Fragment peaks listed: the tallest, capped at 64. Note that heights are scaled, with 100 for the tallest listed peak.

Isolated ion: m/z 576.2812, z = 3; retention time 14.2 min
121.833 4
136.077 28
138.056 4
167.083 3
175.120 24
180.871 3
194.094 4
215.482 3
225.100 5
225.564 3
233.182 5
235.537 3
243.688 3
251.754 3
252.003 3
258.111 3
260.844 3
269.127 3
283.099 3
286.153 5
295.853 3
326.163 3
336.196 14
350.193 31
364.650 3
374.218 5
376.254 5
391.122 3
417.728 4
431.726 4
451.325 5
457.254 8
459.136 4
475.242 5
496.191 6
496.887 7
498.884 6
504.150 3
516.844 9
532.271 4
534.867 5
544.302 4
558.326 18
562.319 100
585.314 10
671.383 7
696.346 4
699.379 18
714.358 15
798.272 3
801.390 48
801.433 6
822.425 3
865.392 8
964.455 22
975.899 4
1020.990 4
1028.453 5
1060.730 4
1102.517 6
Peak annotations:
mz,ion
175.120,y1 +R
374.218,y3 +AQ
865.392,y7
1028.453,y8 +Y
376.254,b1 +[TMTpro]-A
562.319,b3 +AD
699.379,b4 +H
350.193,b4^2+
431.726,b5^2+ +Y
475.242,b6^2+ +S
286.153,y2-NH3
457.254,y4-CH4SO
585.314,y5-CH4SO
714.358,y6-CH4SO
801.390,y7-CH4SO
964.455,y8-CH4SO
671.383,a4
258.111,internal EQ
136.077,imm. Y
Suggested sequence: [TMTpro]-AADHYSEQM[Oxidation]AQR
Confidence: secure
Molecular formula: C65[13C]7H112N20[15N]2O25S | Mass error: +8.8 ppm | Share of listed intensity explained: 65% | Stretches of unproven order: A2-D3, E7-M9, A10-Q11

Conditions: Material from Mus musculus was analysed. Sample details: run type: fraction series; material: hippocampus; fraction: 20. The enzyme used for digestion was trypsin. Fragmentation by HCD; spectra measured on Orbitrap Exploris 480.